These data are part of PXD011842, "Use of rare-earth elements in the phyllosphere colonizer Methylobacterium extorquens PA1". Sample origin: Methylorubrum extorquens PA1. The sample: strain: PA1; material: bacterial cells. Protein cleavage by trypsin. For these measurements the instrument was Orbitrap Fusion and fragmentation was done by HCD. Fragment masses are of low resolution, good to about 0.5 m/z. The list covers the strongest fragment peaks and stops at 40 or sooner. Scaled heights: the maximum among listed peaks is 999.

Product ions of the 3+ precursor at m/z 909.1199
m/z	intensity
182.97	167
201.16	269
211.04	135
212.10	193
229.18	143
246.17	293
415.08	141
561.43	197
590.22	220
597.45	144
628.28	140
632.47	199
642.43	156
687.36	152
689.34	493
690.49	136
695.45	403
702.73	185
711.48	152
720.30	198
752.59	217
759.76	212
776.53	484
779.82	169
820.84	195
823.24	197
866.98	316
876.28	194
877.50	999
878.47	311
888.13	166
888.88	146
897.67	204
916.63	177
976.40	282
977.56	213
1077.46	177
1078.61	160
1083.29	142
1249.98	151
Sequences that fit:
- EVFGEYRAPTGVTLQTVTSGAAEDAR (prob. 0.90)
Modified residues: none | Chemical formula: C117H185N33O42 | Monoisotopic mass: 2724.3355 Da | Mass error: +0.9 ppm | Intensity explained: 53% | Cleavages seen: 9 of 25 | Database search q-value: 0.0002 | Species: Methylorubrum extorquens
Identified fragments: 246.17 y2, 561.43 y5, 632.47 y6, 689.34 y7, 776.53 y8, 877.50 y9, 976.40 y10, 1077.46 y11, 229.18 b2, 1083.29 b21²⁺, 211.04 b2-H2O, 695.45 b13-H2O²⁺, 201.16 a2, 690.49 y7 M+1, 878.47 y9 M+1, 977.56 y10 M+1